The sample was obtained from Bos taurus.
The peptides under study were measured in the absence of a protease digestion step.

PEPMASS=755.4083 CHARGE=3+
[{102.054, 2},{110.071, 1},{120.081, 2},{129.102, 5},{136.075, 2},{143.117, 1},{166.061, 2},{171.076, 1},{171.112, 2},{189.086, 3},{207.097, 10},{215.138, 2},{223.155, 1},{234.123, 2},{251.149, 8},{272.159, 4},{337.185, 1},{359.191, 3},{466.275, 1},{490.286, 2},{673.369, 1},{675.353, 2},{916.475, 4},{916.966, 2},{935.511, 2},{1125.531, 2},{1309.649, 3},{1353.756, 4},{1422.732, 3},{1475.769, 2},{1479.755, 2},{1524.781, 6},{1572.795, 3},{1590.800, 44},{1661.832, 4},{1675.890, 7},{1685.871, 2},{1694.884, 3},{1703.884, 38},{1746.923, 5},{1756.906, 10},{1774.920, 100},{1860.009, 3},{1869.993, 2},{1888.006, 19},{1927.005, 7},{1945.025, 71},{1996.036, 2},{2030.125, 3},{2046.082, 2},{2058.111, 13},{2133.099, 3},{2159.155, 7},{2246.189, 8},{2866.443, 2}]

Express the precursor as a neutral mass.
Subtract 1.00728 from the m/z and multiply the result by 3: 2263.203 Da.

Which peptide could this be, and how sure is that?
IHSKPPREQLGTMDIAIGLTS (99%)

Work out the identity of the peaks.
102.054 = imm(E); 110.071 = imm(H); 143.117 = int LG-CO; 171.112 = int LG; 189.086 = y2-H2O; 207.097 = y2; 215.138 = int LT; 223.155 = a2; 251.149 = b2; 272.159 = int LGT; 359.191 = y4-H2O; 466.275 = b4; 490.286 = y5; 1475.769 = b13; 1572.795 = b14-H2O; 1590.800 = b14; 1675.890 = a15; 1685.871 = b15-H2O; 1703.884 = b15; 1746.923 = a16; 1756.906 = b16-H2O; 1774.920 = b16; 1860.009 = a17; 1869.993 = b17-H2O; 1888.006 = b17; 1945.025 = b18; 1996.036 = y19-H2O; 2030.125 = a19; 2058.111 = b19; 2133.099 = y20-H2O; 2159.155 = b20